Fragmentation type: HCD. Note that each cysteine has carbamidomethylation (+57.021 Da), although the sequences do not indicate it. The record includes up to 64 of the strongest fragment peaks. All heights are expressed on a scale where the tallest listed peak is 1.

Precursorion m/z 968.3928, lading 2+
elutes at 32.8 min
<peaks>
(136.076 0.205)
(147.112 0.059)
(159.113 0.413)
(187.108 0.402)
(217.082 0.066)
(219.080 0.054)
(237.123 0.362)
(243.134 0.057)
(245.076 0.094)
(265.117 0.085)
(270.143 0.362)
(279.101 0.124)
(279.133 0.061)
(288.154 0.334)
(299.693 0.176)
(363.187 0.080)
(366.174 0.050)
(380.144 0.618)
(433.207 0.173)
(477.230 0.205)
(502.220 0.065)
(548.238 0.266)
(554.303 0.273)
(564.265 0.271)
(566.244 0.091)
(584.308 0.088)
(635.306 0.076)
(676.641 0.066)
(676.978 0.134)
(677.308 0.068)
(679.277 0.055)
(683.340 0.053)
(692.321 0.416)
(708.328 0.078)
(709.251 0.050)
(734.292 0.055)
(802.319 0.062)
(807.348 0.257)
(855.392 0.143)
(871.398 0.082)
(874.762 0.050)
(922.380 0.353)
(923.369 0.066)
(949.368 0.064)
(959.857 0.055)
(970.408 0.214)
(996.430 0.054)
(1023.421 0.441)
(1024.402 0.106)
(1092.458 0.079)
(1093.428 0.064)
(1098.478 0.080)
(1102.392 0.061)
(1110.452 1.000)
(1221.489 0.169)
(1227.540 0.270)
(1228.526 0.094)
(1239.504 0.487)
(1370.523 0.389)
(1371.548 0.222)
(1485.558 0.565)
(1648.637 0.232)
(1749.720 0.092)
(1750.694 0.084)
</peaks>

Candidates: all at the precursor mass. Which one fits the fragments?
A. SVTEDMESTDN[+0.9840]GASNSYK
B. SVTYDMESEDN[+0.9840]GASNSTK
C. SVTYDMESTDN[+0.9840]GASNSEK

Best fit: C

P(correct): 0.99
Assigned peaks: 147.112 [y1], 363.187 [y3], 477.230 [y4], 564.265 [y5], 635.306 [y6], 692.321 [y7], 807.348 [y8], 922.380 [y9], 1023.421 [y10], 1110.452 [y11], 1239.504 [y12], 1370.523 [y13], 1485.558 [y14], 1648.637 [y15], 187.108 [b2], 288.154 [b3], 566.244 [b5], 1092.458 [y11-18], 1093.428 [y11-17], 1221.489 [y12-18], 270.143 [b3-18], 433.207 [b4-18], 548.238 [b5-18], 679.277 [b6-18], 159.113 [a2], 217.082 [int(ES)], 237.123 [int(TY-28)], 265.117 [int(TY)], 380.144 [int(TYD)], 136.076 [immonium Y]